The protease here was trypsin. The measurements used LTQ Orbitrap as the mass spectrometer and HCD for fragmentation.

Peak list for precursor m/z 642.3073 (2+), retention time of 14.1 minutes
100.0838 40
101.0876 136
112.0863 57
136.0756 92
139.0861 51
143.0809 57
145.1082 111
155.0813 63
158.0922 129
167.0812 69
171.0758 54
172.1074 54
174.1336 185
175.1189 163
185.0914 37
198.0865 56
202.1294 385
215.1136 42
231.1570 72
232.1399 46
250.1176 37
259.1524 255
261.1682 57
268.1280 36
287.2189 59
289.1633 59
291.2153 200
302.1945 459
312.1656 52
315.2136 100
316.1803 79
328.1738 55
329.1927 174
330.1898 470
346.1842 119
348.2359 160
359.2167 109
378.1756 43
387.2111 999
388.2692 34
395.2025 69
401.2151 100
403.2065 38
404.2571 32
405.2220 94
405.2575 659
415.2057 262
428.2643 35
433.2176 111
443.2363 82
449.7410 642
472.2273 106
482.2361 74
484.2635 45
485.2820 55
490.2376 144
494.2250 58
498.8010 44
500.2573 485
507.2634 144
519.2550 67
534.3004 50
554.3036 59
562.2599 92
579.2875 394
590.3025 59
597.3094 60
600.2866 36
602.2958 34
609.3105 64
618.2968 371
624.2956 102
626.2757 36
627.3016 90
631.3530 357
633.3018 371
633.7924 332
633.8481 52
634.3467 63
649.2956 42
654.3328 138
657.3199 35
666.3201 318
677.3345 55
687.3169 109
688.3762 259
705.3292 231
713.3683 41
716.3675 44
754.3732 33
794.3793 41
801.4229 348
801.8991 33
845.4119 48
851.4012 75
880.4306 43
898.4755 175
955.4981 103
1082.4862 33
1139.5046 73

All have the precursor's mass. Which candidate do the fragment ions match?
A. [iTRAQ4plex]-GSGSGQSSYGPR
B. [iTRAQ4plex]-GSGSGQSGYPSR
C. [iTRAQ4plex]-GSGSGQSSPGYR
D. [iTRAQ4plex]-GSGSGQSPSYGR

D
Compare the matched b and y ions: 14 for A, 13 for B, 14 for C and 16 for D.

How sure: firm
Ion assignments: 175.12 = y(1), 232.14 = y(2), 395.20 = y(3), 482.24 = y(4), 579.29 = y(5), 666.32 = y(6), 794.38 = y(7), 851.40 = y(8), 1082.49 = y(11), 202.13 = b(1), 289.16 = b(2), 346.18 = b(3), 433.22 = b(4), 490.24 = b(5), 618.30 = b(6), 705.33 = b(7), 158.09 = y(1)-NH3, 215.11 = y(2)-NH3, 378.18 = y(3)-NH3, 562.26 = y(5)-NH3, 649.30 = y(6)-NH3, 328.17 = b(3)-H2O, 415.21 = b(4)-H2O, 472.23 = b(5)-H2O, 600.29 = b(6)-H2O, 687.32 = b(7)-H2O, 174.13 = a(1), 261.17 = a(2), 405.22 = a(4), 590.30 = a(6), 677.33 = a(7), 633.30 = precursor-H2O(2+), 633.79 = precursor-NH3(2+), 112.09 = imm(R-NH3), 136.08 = imm(Y), 145.11 = whole tag